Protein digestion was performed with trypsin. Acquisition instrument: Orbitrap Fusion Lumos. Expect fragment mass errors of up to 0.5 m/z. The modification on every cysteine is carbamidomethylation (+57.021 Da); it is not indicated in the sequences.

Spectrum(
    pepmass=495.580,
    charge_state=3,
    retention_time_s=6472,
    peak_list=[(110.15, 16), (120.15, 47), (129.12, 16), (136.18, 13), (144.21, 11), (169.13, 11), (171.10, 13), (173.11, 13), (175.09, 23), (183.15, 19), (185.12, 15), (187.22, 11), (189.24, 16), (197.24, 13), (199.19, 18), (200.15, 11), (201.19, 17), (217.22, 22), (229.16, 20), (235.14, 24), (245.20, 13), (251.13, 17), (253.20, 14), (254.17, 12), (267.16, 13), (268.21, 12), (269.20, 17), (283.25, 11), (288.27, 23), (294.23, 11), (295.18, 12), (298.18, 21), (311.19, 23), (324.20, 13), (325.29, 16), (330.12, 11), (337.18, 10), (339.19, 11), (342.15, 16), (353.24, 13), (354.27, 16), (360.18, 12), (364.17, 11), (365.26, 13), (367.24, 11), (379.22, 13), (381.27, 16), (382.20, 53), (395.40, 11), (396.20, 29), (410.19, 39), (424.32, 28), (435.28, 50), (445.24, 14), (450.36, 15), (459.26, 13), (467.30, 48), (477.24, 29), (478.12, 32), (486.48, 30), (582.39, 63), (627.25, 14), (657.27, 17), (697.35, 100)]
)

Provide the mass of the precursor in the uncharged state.
The m/z less the proton mass (1.00728), all multiplied by 3, is 1483.718 Da.

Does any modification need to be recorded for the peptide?
No, none.

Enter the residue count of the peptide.
A total of 12 residues.

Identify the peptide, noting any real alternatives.
* DTVEETLDFFLR [confident, 99%]

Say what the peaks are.
ion	m/z
y1	175.09
y2	288.27
y3	435.28
y4	582.39
y5	697.35
b4	445.24
b3-H2O	298.18
immonium F	120.15

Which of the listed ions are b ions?
b4.